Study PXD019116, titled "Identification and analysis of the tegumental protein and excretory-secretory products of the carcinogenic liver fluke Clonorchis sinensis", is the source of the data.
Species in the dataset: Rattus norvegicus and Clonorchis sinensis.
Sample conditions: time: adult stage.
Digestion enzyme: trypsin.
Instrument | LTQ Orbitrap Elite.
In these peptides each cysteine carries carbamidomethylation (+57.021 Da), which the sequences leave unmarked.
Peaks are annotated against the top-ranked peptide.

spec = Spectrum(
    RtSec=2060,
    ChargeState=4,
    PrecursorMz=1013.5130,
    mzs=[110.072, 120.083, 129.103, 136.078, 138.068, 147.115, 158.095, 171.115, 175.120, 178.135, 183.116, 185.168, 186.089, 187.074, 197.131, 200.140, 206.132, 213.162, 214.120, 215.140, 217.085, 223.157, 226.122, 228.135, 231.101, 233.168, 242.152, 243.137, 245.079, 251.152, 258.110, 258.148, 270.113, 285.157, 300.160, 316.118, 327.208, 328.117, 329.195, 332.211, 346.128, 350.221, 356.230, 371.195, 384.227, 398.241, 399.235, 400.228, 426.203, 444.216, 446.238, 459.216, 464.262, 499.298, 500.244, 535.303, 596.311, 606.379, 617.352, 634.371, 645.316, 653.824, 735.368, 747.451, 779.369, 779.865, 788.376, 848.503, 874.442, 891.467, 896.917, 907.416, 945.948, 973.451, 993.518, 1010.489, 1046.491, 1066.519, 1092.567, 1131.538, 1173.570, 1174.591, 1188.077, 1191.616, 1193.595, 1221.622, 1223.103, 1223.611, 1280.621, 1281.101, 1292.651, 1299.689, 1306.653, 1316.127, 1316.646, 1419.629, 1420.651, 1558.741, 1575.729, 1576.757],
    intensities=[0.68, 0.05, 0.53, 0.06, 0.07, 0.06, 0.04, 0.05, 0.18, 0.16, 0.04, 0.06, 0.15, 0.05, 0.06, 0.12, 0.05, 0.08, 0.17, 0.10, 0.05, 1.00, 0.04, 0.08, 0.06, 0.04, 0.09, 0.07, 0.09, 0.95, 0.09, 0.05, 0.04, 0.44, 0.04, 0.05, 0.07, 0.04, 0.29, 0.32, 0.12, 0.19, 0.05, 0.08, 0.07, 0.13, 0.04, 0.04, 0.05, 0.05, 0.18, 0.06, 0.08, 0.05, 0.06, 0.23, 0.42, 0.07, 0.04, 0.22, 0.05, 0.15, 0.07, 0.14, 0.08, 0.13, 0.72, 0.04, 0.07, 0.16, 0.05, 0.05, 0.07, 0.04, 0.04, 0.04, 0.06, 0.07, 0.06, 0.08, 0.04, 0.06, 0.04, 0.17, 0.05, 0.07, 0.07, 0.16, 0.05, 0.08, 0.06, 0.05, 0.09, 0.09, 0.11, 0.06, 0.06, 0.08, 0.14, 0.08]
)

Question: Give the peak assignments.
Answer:
m/z 175.120: y1 +R
m/z 329.195: y3 +PG
m/z 891.467: y7
m/z 446.238: y7++
m/z 1191.616: y10 +KGD
m/z 596.311: y10++
m/z 653.824: y11++ +D
m/z 1575.729: y14 +GPD
m/z 788.376: y14++
m/z 945.948: y17++ +VTD
m/z 1066.519: y19++ +IQ
m/z 1223.103: y22++ +ALE
m/z 1280.621: y23++ +D
m/z 1316.127: y24++ +A
m/z 251.152: b2 +HL
m/z 350.221: b3 +V
m/z 464.262: b4 +N
m/z 535.303: b5 +A
m/z 634.371: b6 +V
m/z 747.451: b7 +L
m/z 848.503: b8 +T
m/z 1092.567: b10 +ED
m/z 1221.622: b11 +E
m/z 1292.651: b12 +A
m/z 158.095: y1-NH3
m/z 874.442: y7-NH3
m/z 1046.491: y9-NH3
m/z 1174.591: y10-NH3
m/z 645.316: y11-NH3++
m/z 779.369: y14-H2O++
m/z 779.865: y14-NH3++
m/z 332.211: b3-H2O
m/z 223.157: a2
m/z 606.379: a6
m/z 171.115: internal-AV
m/z 185.168: internal-LV-CO
m/z 186.089: internal-NA
m/z 187.074: internal-AD
m/z 197.131: internal-LT-H2O
m/z 200.140: internal-AK
m/z 213.162: internal-LV
m/z 214.120: internal-VN
m/z 215.140: internal-LT
m/z 217.085: internal-TD
m/z 228.135: internal-QV
m/z 231.101: internal-TE
m/z 242.152: internal-IQ
m/z 243.137: internal-LE
m/z 245.079: internal-ED
m/z 258.110: internal-ADA
m/z 285.157: internal-VNA
m/z 300.160: internal-DAL
m/z 316.118: internal-DEA
m/z 328.117: internal-PDD
m/z 346.128: internal-TED
m/z 371.195: internal-EIQ
m/z 384.227: internal-VNAV
m/z 398.241: internal-LVNA
m/z 110.072: imm(H)
m/z 120.083: imm(F)
m/z 1223.611: y22++ M+1

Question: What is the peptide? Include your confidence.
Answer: HLVNAVLTEDEAKADALEIQVTDGPDDKGDMFQRPGR
ID confidence: very high
Also possible: none found

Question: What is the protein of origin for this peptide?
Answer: Iso-1-cytochrome c (CSKR_100245, A0A8T1MK39, Clonorchis sinensis), residues 107 to 143.

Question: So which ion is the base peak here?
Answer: m/z 223.157 is a2: the first 2 residues (HL), charge 1+, minus CO.